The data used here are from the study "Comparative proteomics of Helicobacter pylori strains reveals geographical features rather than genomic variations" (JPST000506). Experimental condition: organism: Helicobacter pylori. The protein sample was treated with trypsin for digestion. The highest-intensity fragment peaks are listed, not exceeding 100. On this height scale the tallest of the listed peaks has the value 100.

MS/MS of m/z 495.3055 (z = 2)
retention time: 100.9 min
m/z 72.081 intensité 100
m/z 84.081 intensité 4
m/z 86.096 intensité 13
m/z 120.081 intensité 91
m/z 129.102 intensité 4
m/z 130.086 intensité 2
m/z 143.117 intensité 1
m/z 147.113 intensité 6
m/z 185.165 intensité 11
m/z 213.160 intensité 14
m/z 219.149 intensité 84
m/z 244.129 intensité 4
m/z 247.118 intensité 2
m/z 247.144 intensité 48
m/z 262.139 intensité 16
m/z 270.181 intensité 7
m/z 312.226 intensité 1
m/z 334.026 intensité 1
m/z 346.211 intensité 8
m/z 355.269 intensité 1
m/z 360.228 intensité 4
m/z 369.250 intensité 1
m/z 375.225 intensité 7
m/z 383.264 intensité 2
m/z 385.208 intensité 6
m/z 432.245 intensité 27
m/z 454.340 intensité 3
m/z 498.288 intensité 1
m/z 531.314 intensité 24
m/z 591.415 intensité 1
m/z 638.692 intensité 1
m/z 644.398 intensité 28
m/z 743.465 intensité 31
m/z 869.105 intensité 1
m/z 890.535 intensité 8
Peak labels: 72.081 [Imm-V], 120.081 [Imm-F], 219.149 [a2], 247.144 [b2], 743.465 [y7], 644.398 [y6], 432.245 [y4], 531.314 [y5], 262.139 [y2], 213.160 [VL internal], 86.096 [Imm-L/I], 185.165 [VL-CO internal], 890.535 [y8], 346.211 [b3], 375.225 [y3], 270.181 [LVG internal], 385.208 [VGLD internal], 147.113 [y1], 84.081 [Imm-K-NH3], 129.102 [y1-H2O], 360.228 [FVL internal], 244.129 [y2-H2O], 383.264 [LVGL internal], 130.086 [y1-NH3], 312.226 [VLV internal], 369.250 [VLVG internal]
Possible identities:
#1 VFVLVGLDK: high, 99%
Modified residues: none | Chemical formula: C48H80N10O12 | Matched intensity: 98% | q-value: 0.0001 | Taxon: Helicobacter pylori | Measured neutral mass: 988.596 Da